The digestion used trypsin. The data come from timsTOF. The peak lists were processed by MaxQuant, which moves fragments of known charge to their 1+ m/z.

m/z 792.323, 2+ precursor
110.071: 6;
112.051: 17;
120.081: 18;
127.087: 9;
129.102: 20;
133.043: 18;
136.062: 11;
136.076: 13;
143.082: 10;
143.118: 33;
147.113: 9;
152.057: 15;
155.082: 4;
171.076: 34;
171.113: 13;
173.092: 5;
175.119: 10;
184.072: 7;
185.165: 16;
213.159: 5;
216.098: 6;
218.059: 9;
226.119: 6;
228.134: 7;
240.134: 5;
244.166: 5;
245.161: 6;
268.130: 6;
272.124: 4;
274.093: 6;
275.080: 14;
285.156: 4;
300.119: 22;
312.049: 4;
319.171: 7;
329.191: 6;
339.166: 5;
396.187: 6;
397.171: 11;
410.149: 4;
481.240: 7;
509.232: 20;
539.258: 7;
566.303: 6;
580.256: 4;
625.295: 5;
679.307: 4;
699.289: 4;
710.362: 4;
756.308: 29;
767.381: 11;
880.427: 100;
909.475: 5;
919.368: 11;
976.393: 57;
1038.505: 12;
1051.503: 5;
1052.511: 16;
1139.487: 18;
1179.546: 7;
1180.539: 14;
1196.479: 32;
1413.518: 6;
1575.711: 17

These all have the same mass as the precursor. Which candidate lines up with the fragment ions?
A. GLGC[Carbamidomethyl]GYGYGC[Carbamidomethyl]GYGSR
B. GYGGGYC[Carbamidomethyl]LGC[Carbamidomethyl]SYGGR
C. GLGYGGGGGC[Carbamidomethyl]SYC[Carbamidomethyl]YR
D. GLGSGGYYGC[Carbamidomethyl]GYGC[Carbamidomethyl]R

GLGC[Carbamidomethyl]GYGYGC[Carbamidomethyl]GYGSR, option A. Compare the matched b and y ions: 11 for A, 4 for B, 4 for C and 4 for D.

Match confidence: very high, 99%
Fragment assignments: 133.04 = imm(C(cam)), 136.08 = imm(Y), 143.12 = a2+, 171.11 = b2+, 175.12 = y1+, 228.13 = b3+, 275.08 = GC[Carbamidomethyl]G internal, 319.17 = y3+, 539.26 = y5+, 699.29 = y6+, 756.31 = y7+, 919.37 = y8+, 976.39 = y9+, 1196.48 = y11+, 1413.52 = y13+